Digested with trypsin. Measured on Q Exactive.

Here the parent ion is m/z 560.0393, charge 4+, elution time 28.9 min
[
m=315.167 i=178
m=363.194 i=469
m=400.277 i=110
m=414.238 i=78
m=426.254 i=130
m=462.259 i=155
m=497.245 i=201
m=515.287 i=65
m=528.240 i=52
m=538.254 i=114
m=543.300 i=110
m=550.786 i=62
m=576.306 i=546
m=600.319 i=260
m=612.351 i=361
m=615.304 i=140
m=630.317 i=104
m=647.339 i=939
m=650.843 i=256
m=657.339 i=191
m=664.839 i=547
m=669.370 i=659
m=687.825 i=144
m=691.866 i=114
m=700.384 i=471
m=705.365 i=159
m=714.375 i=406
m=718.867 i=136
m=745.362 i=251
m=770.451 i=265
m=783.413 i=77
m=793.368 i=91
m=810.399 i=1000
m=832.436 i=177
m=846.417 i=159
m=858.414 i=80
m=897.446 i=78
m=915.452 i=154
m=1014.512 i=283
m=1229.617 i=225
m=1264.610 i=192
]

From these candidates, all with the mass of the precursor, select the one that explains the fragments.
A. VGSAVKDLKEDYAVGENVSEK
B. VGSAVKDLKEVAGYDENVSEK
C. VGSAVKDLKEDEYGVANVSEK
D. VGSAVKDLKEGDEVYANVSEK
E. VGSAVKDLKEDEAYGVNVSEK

Candidate D. Matched b and y ion counts: 6 for A, 6 for B, 7 for C, 11 for D and 6 for E.

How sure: 99%
Peak assignments:
mz,ion
315.167,b4
363.194,y3
414.238,b5
462.259,y4
576.306,y5
600.319,b12^2
630.317,y6-NH3
647.339,y6
664.839,b13^2
705.365,b14-H2O^2
714.375,b14^2
770.451,b8
793.368,y7-NH3
810.399,y7